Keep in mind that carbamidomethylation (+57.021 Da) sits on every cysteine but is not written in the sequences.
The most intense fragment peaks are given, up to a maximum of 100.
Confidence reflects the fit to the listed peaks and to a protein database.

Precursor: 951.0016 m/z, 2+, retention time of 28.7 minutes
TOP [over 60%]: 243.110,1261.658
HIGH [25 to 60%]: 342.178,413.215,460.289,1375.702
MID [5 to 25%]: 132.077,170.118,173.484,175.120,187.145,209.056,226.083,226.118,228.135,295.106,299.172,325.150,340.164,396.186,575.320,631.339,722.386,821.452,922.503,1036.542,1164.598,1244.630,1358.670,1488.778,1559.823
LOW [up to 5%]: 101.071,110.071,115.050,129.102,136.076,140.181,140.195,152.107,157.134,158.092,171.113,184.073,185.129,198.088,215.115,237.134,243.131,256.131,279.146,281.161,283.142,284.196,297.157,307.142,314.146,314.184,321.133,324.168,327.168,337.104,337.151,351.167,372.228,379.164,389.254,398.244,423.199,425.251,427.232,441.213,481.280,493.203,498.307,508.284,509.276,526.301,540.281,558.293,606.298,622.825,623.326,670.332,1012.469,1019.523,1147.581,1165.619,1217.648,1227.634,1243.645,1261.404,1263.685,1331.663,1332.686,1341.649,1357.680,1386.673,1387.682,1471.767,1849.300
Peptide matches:
#1 NQVALNPQNTVFDAK(hib)R (high, 90%)
Chemical formula: C82H133N25O27 | Calculated monoisotopic mass: 1899.9803 Da | Error: +4.4 ppm | Explained intensity: 79% | Bond coverage: 14 of 15 | Residues whose order the peaks leave open: N1-Q2
Explained peaks:
101.071 → Imm-Q
157.134 → int(AL-CO)
158.092 → y1-NH3
171.113 → int(VA)
175.120 → y1
185.129 → int(AL)
215.115 → a2
226.083 → b2-NH3
226.118 → int(PQ)
228.135 → int(QV)
243.110 → b2
284.196 → int(VAL)
299.172 → int(QVA)
314.184 → a3
324.168 → b3-H2O
325.150 → b3-NH3
340.164 → int(NPQ)
342.178 → b3
372.228 → y2-NH3
389.254 → y2
396.186 → b4-NH3
398.244 → int(VALN)
413.215 → b4
441.213 → int(PQNT)
460.289 → y3
498.307 → a5
509.276 → b5-NH3
526.301 → b5
540.281 → int(PQNTV)
558.293 → y4-NH3
575.320 → y4
622.825 → y10-NH3++
623.326 → y10-NH3++ isotope
631.339 → y10++
722.386 → y5
821.452 → y6
922.503 → y7
1019.523 → y8-NH3
1036.542 → y8
1147.581 → y9-NH3
1164.598 → y9
1243.645 → y10-H2O
1244.630 → y10-NH3
1261.658 → y10
1357.680 → y11-H2O
1358.670 → y11-NH3
1375.702 → y11
1471.767 → y12-NH3
1488.778 → y12
1559.823 → y13

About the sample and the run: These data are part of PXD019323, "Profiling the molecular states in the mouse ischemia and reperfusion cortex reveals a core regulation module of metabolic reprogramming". Sample origin: Mus musculus. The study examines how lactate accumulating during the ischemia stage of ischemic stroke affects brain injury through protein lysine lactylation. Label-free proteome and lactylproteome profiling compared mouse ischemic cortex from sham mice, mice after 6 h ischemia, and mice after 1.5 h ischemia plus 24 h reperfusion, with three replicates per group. The sample was digested using trypsin. Instrument: Q Exactive Plus; fragmentation: HCD.